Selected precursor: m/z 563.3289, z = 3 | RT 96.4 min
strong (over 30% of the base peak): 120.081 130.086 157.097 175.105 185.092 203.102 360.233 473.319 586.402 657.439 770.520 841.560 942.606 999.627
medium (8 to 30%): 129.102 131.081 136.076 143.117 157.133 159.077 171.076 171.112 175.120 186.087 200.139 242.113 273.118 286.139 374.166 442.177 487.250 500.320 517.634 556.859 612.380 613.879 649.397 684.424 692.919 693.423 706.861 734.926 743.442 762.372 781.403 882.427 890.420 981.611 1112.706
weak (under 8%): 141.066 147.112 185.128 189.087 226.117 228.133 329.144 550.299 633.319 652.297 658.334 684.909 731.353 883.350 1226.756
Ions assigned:
131.081	int(SA-CO)
141.066	int(SA-H2O)
143.117	int(LG-CO)
157.133	int(AL-CO)
159.077	int(SA)
171.076	int(TS-H2O)
171.112	int(LG)
175.105	a(2)+
175.120	y(1)+
185.092	b(2)-H2O+
185.128	int(AL)
186.087	int(AN)
189.087	int(TS)
200.139	int(NL-CO)
203.102	b(2)+
228.133	int(NL)
273.118	int(SAN)
286.139	b(3)-H2O+
360.233	y(3)+
374.166	int(TSAN)
473.319	y(4)+
500.320	y(10)++
556.859	y(11)++
586.402	y(5)+
613.879	y(12)++
649.397	y(13)++
657.439	y(6)+
692.919	y(14)++
693.423	y(14)++ isotope
734.926	y(15)-NH3++
743.442	y(15)++
770.520	y(7)+
841.560	y(8)+
942.606	y(9)+
981.611	y(10)-H2O+
999.627	y(10)+
1112.706	y(11)+
1226.756	y(12)+
Matches: {"TTTSANLGTALAILGKR": "99%"}
PTMs: none; Monoisotopic mass: 1686.9628 Da; Mass error: +1.2 ppm; Matched intensity: 71%; Backbone bonds with an ion: 14 of 16; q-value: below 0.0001; Species: Bacillus atrophaeus; Observed mass: 1686.965 Da

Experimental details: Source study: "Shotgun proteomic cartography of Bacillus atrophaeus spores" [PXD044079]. organism=Bacillus atrophaeus ATCC 9372. The sample: strain: ATCC 9372; material: spores; extract: SDS-PAGE single band, trypsin digest. Digestion protease: trypsin. Spectrometer: Q Exactive HF.